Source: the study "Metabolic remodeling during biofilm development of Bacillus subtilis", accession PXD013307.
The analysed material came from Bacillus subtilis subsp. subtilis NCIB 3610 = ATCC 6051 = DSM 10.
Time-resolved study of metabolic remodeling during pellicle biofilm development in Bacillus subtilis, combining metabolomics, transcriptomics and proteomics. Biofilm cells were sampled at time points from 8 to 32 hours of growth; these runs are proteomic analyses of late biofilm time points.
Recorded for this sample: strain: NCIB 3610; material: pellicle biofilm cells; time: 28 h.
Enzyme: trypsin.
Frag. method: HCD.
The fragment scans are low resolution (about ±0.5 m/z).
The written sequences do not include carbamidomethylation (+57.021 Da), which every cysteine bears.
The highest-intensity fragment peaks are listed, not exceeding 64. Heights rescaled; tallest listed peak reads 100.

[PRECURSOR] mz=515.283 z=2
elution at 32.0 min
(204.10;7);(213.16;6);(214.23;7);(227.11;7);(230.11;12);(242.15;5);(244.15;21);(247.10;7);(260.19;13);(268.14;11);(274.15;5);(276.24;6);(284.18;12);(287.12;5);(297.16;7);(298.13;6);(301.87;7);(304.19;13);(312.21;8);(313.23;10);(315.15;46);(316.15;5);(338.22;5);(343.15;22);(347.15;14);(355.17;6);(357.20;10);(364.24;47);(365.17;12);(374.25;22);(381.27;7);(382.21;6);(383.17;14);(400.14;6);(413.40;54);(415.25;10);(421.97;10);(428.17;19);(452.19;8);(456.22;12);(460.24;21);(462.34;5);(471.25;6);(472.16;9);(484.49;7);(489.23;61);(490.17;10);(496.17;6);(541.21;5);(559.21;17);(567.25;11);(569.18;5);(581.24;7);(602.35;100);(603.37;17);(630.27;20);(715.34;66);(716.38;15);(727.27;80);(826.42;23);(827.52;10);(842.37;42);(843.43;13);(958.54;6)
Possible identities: {"ADQLIDNIK": "99%"}
Modifications: none
Formula: C44H76N12O16
Intensity explained: 48%
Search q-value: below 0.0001
Protein match: Aldo-keto reductase IolS (iolS, P46336)
Location: 283-291
Species: Bacillus subtilis
Order not shown by the fragments: I8-K9
Fragment assignments: 602.35 is y5 | 715.34 is y6 | 489.23 is y4 | 413.40 is y7-H2O^2 | 315.15 is b3 | 826.42 is y7-NH3 | 374.25 is y3 | 428.17 is b4 | 603.37 is y5 iso1 | 716.38 is y6 iso1 | 260.19 is y2 | 843.43 is y7 | 827.52 is y7-NH3 iso1 | 357.20 is y3-NH3 | 490.17 is y4 iso1 | 297.16 is b3-H2O | 471.25 is y4-H2O | 958.54 is y8 | 541.21 is b5 | 287.12 is a3 | 242.15 is y2-H2O